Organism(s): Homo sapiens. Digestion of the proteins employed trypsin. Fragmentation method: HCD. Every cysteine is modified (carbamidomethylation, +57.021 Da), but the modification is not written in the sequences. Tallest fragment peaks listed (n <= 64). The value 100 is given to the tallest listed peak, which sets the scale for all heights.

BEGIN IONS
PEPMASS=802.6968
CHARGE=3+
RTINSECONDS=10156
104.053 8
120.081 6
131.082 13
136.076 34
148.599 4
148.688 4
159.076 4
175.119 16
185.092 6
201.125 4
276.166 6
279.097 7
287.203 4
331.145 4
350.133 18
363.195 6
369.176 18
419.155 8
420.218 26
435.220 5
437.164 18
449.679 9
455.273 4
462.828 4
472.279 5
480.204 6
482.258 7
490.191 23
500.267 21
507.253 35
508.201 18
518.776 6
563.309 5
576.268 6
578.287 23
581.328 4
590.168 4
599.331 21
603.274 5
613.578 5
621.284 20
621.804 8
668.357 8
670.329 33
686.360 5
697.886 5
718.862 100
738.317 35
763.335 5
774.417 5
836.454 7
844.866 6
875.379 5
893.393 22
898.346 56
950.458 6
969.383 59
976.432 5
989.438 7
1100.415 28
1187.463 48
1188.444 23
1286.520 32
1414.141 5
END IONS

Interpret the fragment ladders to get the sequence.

With a charge of 3+, the precursor at m/z 802.6968 amounts to 2405.069 Da as a neutral molecule.

y series from the C-terminal end, starting value H2O + H+ (19.018):
y1 175.119: +156.101 = R
y2 276.166: +101.047 = T
y3 363.195: +87.029 = S
y4 420.218: +57.023 = G
y5 507.253: +87.035 = S
y6 578.287: +71.034 = A
y7 738.317: +160.030 = C(+57.02)
y8 898.346: +160.029 = C(+57.02)
y9 969.383: +71.037 = A
y10 1100.415: +131.032 = M
y11 1187.463: +87.048 = S
y12 1286.520: +99.057 = V
Intact peptide (MH+) less the final y ion: 1119.56 = an open gap

b series, read from the N-terminus, beginning at a proton (1.007):
b2 159.076: +158.069 = a mass that would fit A + S, or G + T
b4 437.164: +278.088 = a mass that would fit D + Y, or M + M(+15.99)
b5 508.201: +71.037 = A
b6 621.284: +113.083 = L/I

From b 621.284, y 1286.520 and the neutral mass: 499.28 = an open gap

Combined: {158.069}{278.088}AL{499.28}VSMACCASGSTR. These steps give only the mass of each gap. Read L as L or I.

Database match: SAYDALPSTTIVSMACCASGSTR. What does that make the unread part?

SA weighs 158.069, for the gap of 158.069.
YD weighs 278.090, for the gap of 278.088.
PSTTI weighs 499.264, for the gap of 499.28.
The peptide's calculated mass is 2405.066 Da.

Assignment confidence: 0.99
Fragment ions: 104.053 immonium M, 131.082 a2, 136.076 immonium Y, 159.076 b2, 175.119 y1, 185.092 internal PS, 276.166 y2, 279.097 internal YD, 350.133 internal AYD, 363.195 y3, 419.155 b4-H2O, 420.218 y4, 437.164 b4, 449.679 y8^2+, 480.204 a5, 490.191 b5-H2O, 500.267 internal PSTTI, 507.253 y5, 508.201 b5, 578.287 y6, 603.274 b6-H2O, 621.284 b6, 738.317 y7, 844.866 y16^2+, 893.393 y17^2+, 898.346 y8, 969.383 y9, 989.438 b10-H2O, 1100.415 y10, 1187.463 y11, 1286.520 y12